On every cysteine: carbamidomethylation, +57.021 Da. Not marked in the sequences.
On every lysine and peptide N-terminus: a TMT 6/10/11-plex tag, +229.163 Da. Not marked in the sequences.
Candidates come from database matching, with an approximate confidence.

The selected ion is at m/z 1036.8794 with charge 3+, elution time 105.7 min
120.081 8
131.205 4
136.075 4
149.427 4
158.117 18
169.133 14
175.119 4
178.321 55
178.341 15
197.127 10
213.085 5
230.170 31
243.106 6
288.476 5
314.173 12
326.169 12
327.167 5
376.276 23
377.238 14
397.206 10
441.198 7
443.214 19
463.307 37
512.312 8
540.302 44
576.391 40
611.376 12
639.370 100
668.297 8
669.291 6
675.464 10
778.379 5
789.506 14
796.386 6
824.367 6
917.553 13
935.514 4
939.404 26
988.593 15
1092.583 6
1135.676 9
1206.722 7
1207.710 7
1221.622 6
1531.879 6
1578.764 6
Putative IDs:
1) FYVPPTQEDGVDPVEAFAQNVLSK (99%)
Modifications: only the fixed ones
Elemental formula: C137[13C]8H220N30[15N]2O43
Monoisotopic mass: 3107.6221 Da
Precursor mass error: -1.8 ppm
Bond coverage: 13 of 23
Fragment assignments: 376.276 (y1); 463.307 (y2); 576.391 (y3); 675.464 (y4); 789.506 (y5); 917.553 (y6); 988.593 (y7); 1135.676 (y8); 1206.722 (y9); 1531.879 (y12); 377.238 (b1); 540.302 (b2); 639.370 (b3); 512.312 (a2); 611.376 (a3); 169.133 (int(VP-CO)); 197.127 (int(VP)); 213.085 (int(DP)); 326.169 (int(PVE)); 327.167 (int(PTQ)); 397.206 (int(PVEA)); 441.198 (int(DPVE)); 120.081 (imm. F); 136.075 (imm. Y); 230.170 (tag ion)

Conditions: The sample comes from Homo sapiens. Recorded for this sample: material: cultured cells. Protease used: trypsin. Acquired on Orbitrap Fusion Lumos with HCD.